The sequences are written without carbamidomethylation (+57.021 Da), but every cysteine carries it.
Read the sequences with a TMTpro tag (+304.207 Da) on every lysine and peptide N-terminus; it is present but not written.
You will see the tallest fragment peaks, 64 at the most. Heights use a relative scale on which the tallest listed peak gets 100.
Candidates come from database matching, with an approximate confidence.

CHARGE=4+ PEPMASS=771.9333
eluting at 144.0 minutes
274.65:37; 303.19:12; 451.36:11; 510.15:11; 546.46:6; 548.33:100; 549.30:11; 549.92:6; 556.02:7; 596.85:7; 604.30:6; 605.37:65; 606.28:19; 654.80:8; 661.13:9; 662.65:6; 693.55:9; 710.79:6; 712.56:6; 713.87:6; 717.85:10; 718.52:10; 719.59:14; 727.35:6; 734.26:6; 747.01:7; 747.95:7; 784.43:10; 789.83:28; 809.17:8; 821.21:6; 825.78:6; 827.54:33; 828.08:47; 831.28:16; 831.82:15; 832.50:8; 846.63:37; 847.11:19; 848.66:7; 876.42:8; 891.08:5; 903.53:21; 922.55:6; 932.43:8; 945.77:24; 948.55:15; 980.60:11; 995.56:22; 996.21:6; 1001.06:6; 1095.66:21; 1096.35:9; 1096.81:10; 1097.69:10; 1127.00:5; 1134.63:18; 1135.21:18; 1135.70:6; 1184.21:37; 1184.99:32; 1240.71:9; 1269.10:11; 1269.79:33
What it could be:
#1 LQTSVDFPLENLDLSQYVIGPK [very high]
Modifications: only the fixed ones; Molecular formula: C129[13C]14H228N28[15N]4O42; Calculated monoisotopic mass: 3083.7040 Da; Error: +0.0 ppm; Bonds covered: 14 of 21; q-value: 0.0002; Source protein: Ubiquitin carboxyl-terminal hydrolase 8 (Usp8, Q80U87); Taxon: Mus musculus; Neutral mass: 3083.704 Da
Assigned peaks:
548.33: y2
605.37: y3
1184.21: b18++
274.65: y2++
945.77: b14++
995.56: y15++
1095.66: b7
606.28: y3 13C
1134.63: b17++
831.28: b12++
948.55: b6
303.19: y3++
1269.10: b20++
451.36: y1
549.30: y2 13C
980.60: y6
718.52: y4
1240.71: b19++
654.80: y9++
712.56: y10++
546.46: b2
734.26: b4
1127.00: y17++

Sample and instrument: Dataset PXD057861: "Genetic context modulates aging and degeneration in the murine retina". The sample analysed here came from Mus musculus. Experimental condition: material: retina; mixed conditions: nine mouse strains at 4, 12 and 18 months, both sexes, plus pooled carrier channel. The protein sample was treated with trypsin for digestion. Spectra were acquired by CID fragmentation; the instrument was Orbitrap Eclipse. Fragments were measured at unit resolution, so match them within 0.5 m/z.